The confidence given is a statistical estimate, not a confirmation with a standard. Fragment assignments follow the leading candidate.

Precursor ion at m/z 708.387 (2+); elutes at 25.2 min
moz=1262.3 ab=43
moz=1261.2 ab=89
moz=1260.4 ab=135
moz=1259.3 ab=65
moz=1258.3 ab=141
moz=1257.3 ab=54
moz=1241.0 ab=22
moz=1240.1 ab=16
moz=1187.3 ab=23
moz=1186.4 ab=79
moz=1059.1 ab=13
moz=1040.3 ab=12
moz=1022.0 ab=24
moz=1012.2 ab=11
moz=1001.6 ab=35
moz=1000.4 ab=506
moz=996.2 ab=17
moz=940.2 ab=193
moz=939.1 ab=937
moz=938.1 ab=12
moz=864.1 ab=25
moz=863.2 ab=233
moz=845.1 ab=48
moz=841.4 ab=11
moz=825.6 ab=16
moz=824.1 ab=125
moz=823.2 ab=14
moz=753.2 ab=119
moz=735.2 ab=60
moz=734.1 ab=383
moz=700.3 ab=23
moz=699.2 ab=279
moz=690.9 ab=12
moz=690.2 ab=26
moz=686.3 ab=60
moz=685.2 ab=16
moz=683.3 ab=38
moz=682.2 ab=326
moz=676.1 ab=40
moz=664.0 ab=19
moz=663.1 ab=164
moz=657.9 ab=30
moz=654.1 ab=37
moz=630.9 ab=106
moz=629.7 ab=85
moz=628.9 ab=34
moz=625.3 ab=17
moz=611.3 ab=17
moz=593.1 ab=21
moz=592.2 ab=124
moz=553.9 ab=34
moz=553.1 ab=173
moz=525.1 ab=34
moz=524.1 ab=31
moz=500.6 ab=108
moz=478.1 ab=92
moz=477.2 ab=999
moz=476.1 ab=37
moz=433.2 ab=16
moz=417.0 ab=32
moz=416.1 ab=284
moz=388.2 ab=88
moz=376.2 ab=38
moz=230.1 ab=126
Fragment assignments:
m/z 376.2: y1
m/z 477.2: y2
m/z 592.2: y3
m/z 663.1: y4
m/z 734.1: y5
m/z 863.2: y6
m/z 1000.4: y7
m/z 500.6: y7(2+)
m/z 416.1: b1
m/z 553.1: b2
m/z 682.2: b3
m/z 753.2: b4
m/z 824.1: b5
m/z 939.1: b6
m/z 1040.3: b7
m/z 388.2: a1
m/z 525.1: a2
m/z 654.1: a3
m/z 699.2: parent-H2O(2+)
m/z 417.0: b1 M+1
m/z 478.1: y2 M+1
m/z 593.1: y3 M+1
m/z 683.3: b3 M+1
m/z 864.1: y6 M+1
m/z 940.2: b6 M+1
Peptide call: (+229.16)-WHEAADTK(+229.16)
Est. probability: 99%
Other possibilities: -
PTMs: a TMT 6/10/11-plex tag on the N-terminus and a TMT 6/10/11-plex tag on K8
Formula: C58[13C]8H100N14[15N]2O18
Calculated monoisotopic mass: 1414.7611 Da
Explained intensity: 76%
Cleavages seen: 7 of 7
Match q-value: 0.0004
Species: Mus musculus
Neutral mass: 1414.759 Da
Stretches of unproven order: none

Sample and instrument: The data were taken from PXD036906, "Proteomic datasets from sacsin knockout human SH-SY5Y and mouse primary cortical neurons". The analysed material came from Mus musculus. Enzyme used for proteolysis: trypsin. The peptide ions were fragmented by CID. Fragments were measured at unit resolution, so match them within 0.5 m/z.